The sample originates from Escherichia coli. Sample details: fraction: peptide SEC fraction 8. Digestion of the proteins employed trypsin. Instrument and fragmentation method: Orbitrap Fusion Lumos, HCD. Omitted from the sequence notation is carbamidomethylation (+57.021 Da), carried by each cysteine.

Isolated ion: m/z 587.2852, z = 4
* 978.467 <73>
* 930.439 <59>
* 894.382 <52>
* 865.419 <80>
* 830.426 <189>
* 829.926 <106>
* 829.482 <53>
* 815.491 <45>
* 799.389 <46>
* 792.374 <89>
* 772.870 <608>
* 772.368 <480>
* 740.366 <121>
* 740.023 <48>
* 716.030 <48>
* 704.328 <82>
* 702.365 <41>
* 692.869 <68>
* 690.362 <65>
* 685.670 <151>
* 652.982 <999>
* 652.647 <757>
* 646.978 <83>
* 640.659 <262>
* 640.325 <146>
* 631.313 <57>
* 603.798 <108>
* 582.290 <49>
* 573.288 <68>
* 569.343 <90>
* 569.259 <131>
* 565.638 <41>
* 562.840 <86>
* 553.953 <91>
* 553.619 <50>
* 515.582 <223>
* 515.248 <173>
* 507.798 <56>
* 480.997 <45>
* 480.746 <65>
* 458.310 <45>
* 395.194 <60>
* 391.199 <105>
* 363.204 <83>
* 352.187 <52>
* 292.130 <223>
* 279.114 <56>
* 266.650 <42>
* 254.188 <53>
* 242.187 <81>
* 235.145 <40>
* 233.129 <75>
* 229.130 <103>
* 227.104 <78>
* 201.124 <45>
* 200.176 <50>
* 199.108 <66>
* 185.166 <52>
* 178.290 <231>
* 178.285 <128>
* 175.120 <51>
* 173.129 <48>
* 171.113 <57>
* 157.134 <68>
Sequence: AGYVPESVPLEHHMFGMM(+15.99)LGK
Assignment confidence: 0.45
Also possible: AGYVPESVPLEHHMFGM(+15.99)MLGK, probability 0.40
The doubt is over which residue is modified.
Protein: Arginine--tRNA ligase (argS, Q8XCH2)
Location: 355-375
Organism: Escherichia coli
Annotation (top candidate): b3 = 292.130, a4 = 363.204, b4 = 391.199, y13^3+ = 515.248, y13^3+ 13C = 515.582, b12-H2O^2+ = 631.313, b12^2+ = 640.325, y17^3+ = 652.647, y17^3+ 13C = 652.982, y18^3+ = 685.670, b7 = 704.328, y19^3+ = 740.023, y13-CH4SO^2+ = 740.366, y13^2+ = 772.368, y13^2+ 13C = 772.870, y7 = 799.389, y15^2+ = 865.419, y17^2+ = 978.467